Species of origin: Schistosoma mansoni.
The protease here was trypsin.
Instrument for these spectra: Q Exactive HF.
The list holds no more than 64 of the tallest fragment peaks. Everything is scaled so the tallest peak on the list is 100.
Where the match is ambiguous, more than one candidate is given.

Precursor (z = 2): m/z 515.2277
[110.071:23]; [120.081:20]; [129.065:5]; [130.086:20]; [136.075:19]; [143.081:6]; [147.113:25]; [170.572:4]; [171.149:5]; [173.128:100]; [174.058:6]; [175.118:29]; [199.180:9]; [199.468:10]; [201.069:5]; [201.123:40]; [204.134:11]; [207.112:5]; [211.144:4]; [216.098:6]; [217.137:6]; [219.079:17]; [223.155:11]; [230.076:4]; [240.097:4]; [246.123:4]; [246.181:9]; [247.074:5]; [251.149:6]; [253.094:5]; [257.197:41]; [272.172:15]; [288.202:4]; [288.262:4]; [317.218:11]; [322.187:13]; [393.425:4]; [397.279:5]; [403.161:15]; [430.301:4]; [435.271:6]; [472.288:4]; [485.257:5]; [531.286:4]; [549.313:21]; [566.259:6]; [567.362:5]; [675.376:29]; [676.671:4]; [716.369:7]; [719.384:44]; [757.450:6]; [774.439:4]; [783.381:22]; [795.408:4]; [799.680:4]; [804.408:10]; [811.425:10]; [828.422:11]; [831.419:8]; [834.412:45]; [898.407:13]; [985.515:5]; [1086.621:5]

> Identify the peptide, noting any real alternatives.
MDSM[Oxidation]NLFR
How sure: almost certain, 99%

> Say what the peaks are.
120.08 -> Imm-F, 175.12 -> y1, 219.08 -> a2, 247.07 -> b2, 322.19 -> y2, 435.27 -> y3, 549.31 -> y4, 719.38 -> y6-CH4SO, 783.38 -> y6, 834.41 -> y7-CH4SO, 898.41 -> y7

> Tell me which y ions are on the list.
y1, y2, y3, y4, y6 and y7.